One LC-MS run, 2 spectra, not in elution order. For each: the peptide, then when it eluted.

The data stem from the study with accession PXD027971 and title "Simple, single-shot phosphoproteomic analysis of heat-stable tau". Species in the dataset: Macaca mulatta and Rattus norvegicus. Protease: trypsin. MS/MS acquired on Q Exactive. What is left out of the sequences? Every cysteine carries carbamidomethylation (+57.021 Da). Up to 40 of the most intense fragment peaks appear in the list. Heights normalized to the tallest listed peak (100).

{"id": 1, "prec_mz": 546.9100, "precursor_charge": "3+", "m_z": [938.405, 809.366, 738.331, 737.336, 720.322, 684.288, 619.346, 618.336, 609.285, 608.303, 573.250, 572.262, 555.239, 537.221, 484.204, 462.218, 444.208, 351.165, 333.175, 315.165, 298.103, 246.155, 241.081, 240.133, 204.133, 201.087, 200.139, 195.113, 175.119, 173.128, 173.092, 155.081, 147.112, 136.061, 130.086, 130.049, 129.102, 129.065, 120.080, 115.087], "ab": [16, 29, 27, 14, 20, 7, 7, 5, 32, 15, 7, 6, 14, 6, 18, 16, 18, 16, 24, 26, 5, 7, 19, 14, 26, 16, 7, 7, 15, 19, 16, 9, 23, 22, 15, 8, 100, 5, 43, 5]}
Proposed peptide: EKEDAQEAEFQ(deam)EGK
Confidence: secure
Labelled peaks:
immonium F	120.080
y1-H2O	129.102
y1-NH3	130.086
y1	147.112
int(EA-CO)	173.092
int(EA)	201.087
y2	204.133
b2-H2O	240.133
y3-H2O	315.165
y3	333.175
y4-H2O	444.208
y4	462.218
b4-H2O	484.204
b5-H2O	555.239
b5	573.250
y5	609.285
b6-NH3	684.288
y6-H2O	720.322
y6	738.331
y7	809.366
y8	938.405
Recorded at 63.7 min

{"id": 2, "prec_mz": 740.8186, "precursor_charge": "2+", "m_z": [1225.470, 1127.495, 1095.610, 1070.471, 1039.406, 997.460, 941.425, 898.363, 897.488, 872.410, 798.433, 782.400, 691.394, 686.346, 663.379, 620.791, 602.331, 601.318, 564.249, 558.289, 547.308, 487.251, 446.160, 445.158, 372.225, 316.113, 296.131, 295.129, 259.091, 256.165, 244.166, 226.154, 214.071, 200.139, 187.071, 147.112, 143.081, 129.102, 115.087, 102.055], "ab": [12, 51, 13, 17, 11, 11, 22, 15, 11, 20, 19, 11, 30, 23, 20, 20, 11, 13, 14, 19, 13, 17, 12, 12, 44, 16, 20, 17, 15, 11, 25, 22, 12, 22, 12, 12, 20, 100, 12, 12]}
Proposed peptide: AALGES(ph)GEQADGPKA
Confidence: secure
Labelled peaks:
immonium E	102.055
a2	115.087
b2	143.081
y2-H2O	200.139
b3	256.165
y4	372.225
y5	487.251
y6	558.289
y12-H3PO4 2+	564.249
y13-H3PO4 2+	620.791
y7	686.346
y9	872.410
y10-H3PO4	941.425
y10	1039.406
y11-H3PO4	1070.471
y12-H3PO4	1127.495
y12	1225.470
Recorded at 49.0 min